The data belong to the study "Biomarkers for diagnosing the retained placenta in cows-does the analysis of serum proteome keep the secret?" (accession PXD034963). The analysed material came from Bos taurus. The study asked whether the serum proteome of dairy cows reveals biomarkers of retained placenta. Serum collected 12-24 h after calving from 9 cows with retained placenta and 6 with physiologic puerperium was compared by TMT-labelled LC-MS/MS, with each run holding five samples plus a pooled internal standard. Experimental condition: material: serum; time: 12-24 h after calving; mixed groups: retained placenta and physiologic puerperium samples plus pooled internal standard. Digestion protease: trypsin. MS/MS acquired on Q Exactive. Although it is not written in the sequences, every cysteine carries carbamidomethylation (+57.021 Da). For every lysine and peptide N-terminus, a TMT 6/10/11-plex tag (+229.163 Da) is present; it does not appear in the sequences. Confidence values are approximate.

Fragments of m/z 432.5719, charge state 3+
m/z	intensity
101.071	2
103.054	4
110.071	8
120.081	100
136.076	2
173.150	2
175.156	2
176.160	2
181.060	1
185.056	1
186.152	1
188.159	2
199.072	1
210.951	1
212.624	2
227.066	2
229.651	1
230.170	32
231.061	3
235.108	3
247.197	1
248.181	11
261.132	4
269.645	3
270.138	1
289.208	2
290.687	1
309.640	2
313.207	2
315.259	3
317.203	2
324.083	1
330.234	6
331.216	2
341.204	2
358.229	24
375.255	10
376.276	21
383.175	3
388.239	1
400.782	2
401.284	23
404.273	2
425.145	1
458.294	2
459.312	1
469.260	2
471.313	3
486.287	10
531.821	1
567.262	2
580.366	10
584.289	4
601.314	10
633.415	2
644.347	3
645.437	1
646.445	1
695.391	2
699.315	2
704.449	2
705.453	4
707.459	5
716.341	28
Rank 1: QQDDFGK (confidence 98%)
Theoretical neutral mass: 1294.6923 Da
Share of listed intensity explained: 64%
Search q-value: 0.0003
Source protein: Serotransferrin (TF, Q29443)
Position in protein: 630-636
Taxon: Bos taurus
Observed mass: 1294.694 Da
Order not shown by the fragments: F5-G6
Annotation: 376.28 (y1); 580.37 (y3); 290.69 (y3²⁺); 695.39 (y4); 358.23 (b1); 486.29 (b2); 601.31 (b3); 716.34 (b4); 469.26 (b2-NH3); 584.29 (b3-NH3); 699.32 (b4-NH3); 330.23 (a1); 458.29 (a2); 231.06 (DD internal); 101.07 (Imm-Q); 120.08 (Imm-F); 230.17 (intact tag)